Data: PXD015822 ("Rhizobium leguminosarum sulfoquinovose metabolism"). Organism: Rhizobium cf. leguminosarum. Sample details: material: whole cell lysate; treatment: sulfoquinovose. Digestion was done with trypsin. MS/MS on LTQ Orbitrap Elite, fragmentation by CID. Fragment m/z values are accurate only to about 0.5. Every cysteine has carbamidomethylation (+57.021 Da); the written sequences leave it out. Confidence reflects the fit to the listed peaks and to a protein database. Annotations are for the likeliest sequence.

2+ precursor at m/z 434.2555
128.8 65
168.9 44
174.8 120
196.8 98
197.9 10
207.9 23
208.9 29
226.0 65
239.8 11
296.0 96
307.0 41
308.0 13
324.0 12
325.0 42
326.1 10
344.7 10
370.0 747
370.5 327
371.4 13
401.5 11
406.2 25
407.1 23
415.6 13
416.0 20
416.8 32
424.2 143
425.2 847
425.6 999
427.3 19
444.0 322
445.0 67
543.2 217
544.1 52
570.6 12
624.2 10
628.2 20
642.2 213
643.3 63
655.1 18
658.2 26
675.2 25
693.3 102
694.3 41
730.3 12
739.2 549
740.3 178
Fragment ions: {"174.8": "y1", "444.0": "y4", "543.2": "y5", "642.2": "y6", "739.2": "y7", "370.0": "y7++", "226.0": "b2", "325.0": "b3", "424.2": "b4", "693.3": "b7", "207.9": "b2-H2O", "208.9": "b2-NH3", "307.0": "b3-H2O", "406.2": "b4-H2O", "675.2": "b7-H2O", "425.6": "precursor-H2O++", "445.0": "y4 13C", "544.1": "y5 13C", "643.3": "y6 13C", "694.3": "b7 13C", "740.3": "y7 13C"}
Proposed peptide: KPVVPGDR
Estimated probability: 0.99
Modified residues: none
Mass error: -1.1 ppm
Cleavages seen: 5 of 7
Observed mass: 866.496 Da